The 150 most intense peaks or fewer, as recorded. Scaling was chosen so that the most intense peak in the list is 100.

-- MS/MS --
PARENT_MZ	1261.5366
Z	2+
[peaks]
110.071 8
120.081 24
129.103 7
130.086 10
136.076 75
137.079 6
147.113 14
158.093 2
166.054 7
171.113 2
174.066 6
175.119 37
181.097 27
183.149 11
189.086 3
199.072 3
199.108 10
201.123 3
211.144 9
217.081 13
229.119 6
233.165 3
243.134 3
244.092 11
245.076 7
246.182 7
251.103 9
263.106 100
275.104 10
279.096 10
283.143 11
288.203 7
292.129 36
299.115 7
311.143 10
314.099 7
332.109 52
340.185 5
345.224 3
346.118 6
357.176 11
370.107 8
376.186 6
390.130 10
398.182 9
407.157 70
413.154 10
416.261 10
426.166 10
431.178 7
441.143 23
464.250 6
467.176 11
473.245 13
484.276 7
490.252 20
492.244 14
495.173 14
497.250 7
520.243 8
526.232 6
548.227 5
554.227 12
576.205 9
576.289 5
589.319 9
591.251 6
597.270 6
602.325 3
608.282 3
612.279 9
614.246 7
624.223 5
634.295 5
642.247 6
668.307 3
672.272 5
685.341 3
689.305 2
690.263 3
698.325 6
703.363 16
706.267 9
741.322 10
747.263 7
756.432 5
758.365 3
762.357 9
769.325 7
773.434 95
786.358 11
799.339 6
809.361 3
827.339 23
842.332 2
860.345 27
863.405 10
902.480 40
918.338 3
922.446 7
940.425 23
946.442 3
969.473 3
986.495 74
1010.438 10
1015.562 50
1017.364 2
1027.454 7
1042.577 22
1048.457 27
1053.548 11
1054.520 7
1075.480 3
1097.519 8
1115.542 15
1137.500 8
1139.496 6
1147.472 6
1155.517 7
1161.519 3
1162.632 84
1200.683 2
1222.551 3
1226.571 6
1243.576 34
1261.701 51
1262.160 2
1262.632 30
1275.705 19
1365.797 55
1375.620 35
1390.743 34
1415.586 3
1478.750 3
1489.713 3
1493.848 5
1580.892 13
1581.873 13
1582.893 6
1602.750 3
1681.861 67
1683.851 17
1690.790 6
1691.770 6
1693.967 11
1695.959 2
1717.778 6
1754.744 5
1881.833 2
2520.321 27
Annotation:
147.11: y1 +K
246.18: y2 +V
490.25: y4 +DE
589.32: y5 +V
703.36: y6 +N
986.50: y8 +PW
1115.54: y9 +E
1375.62: y11 +ME
1602.75: y13 +NL
1717.78: y14 +D
217.08: b2 +SE
332.11: b3 +D
495.17: b4 +Y
642.25: b5 +F
129.10: y1-18
130.09: y1-17
969.47: y8-17
1097.52: y9-18
1226.57: y10-18
199.07: b2-18
314.10: b3-18
189.09: a2
467.18: a4
614.25: a5
398.18: internal PWN
426.17: internal DYF
497.25: internal PWNV
612.28: internal PWNVD
741.32: internal PWNVDE
120.08: imm F
136.08: imm Y
137.08: imm Y+i
Top candidate: SEDYFYDNLMEEPWNVDEVK, 99%
Elemental formula: C113H156N24O40S
Theoretical neutral mass: 2521.0631 Da
Precursor error: -1.8 ppm
Share of listed intensity explained: 24%
Backbone bonds with an ion: 14 of 19
Protein match: SFRICE_027010 (SFRICE_027010, A0A2H1WSG9)
Order not shown by the fragments: S1-E2, N8-L9, M10-E11, P13-W14, D17-E18

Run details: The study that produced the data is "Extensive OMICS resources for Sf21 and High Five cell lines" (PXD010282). The study's record names Spodoptera frugiperda and Trichoplusia ni. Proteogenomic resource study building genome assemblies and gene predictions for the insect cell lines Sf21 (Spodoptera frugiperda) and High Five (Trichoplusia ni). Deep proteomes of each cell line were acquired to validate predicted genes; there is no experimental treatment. Experimental condition: strain: Sf21; material: cells; extract: tryptic peptides, high pH reversed-phase prefractionated; method: MaxQuant Andromeda peak list, HCD FTMS. The proteins had been digested by trypsin. Processing: isotope clusters collapsed and converted to charge 1; other peaks left as measured.